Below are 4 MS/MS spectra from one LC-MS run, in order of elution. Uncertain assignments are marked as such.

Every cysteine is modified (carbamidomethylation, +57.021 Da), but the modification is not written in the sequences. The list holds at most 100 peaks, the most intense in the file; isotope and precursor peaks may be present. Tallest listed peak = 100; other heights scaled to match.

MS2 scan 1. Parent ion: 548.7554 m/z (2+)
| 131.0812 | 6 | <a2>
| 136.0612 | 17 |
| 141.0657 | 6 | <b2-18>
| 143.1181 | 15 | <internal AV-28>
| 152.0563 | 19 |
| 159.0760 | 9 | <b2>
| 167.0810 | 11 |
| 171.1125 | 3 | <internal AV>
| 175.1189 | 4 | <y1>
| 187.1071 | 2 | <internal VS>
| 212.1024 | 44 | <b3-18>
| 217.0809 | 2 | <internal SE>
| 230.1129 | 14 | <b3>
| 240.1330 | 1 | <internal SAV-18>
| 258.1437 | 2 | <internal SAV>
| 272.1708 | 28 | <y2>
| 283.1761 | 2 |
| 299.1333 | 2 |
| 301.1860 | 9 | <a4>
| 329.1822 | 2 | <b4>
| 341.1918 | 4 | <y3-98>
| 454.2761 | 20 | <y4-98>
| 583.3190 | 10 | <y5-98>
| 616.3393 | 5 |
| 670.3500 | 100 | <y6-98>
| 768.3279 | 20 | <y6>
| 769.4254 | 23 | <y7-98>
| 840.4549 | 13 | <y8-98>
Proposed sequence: ASAVSELS(ph)PR
Match confidence: 99%
Cleavages seen: 5 of 9; From protein: Thyroid hormone receptor-associated protein 3 (THRAP3, Q9Y2W1)

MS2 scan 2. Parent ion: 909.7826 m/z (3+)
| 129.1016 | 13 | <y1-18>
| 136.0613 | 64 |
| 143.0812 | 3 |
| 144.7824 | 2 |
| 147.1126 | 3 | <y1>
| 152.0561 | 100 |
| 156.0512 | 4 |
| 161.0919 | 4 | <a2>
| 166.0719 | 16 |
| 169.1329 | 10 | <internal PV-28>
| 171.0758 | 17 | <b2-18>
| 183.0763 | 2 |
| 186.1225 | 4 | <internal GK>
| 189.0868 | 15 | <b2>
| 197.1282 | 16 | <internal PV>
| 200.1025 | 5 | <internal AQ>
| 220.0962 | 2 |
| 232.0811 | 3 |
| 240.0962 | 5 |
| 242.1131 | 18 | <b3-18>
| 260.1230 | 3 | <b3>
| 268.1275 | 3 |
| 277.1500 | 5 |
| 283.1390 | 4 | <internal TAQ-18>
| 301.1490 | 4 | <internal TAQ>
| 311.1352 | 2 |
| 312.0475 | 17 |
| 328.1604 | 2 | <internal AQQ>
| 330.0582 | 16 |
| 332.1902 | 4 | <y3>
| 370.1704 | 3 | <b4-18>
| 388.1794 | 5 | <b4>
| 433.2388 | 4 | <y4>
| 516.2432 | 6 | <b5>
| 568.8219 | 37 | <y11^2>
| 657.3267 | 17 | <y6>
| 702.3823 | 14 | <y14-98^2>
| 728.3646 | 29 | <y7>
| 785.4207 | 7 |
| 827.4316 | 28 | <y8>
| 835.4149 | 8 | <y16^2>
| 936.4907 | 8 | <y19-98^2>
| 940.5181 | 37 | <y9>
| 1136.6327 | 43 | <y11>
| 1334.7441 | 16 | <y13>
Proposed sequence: STAQQELDGKPAS(ph)PTPVIVASHTANK
Match confidence: 95%
Cleavages seen: 14 of 25; From protein: Coatomer subunit beta' (COPB2, P35606)

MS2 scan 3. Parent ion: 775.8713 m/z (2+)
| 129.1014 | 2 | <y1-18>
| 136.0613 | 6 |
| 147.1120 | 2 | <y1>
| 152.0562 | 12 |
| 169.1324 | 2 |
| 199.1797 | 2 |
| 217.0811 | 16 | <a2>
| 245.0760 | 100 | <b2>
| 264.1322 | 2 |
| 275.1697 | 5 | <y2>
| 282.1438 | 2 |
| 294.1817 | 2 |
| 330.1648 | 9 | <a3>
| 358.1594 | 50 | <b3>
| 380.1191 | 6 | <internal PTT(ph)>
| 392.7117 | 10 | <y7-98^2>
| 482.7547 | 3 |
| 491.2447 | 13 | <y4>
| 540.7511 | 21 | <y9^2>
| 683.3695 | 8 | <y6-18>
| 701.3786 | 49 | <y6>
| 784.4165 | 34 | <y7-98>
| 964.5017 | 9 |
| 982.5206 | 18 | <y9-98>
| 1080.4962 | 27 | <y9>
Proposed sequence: DEILPTT(ph)PISEQK
Match confidence: 98%
Cleavages seen: 7 of 12; From protein: Small ribosomal subunit protein uS3 (RPS3, P23396)

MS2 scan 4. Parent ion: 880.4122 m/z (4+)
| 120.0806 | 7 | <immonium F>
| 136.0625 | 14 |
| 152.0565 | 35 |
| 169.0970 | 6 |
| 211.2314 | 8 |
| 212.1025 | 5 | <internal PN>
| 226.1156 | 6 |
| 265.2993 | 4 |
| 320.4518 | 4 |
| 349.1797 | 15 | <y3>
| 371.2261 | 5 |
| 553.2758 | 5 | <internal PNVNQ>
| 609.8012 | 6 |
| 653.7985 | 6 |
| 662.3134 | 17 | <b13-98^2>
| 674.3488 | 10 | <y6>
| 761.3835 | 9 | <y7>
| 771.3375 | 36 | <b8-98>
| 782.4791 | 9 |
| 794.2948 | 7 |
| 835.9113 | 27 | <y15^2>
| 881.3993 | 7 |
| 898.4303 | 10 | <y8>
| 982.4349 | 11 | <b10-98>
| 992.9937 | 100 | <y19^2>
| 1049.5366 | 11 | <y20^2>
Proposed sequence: S(ph)SHYGGSLPNVNQIGSGLAEFQSPLHSPLDSSR
Match confidence: 35%
Other possibilities: SSHYGGS(ph)LPNVNQIGSGLAEFQSPLHSPLDSSR - 30%; SS(ph)HYGGSLPNVNQIGSGLAEFQSPLHSPLDSSR - 25%
These differ only in where the modification sits.
From protein: CREB-regulated transcription coactivator 2 (CRTC2, Q53ET0)

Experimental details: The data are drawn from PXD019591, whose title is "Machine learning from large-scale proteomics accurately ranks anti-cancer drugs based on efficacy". The sample was prepared from Homo sapiens. Sample details: material: cancer cell line. For digestion, trypsin was used. Run on Q Exactive Plus.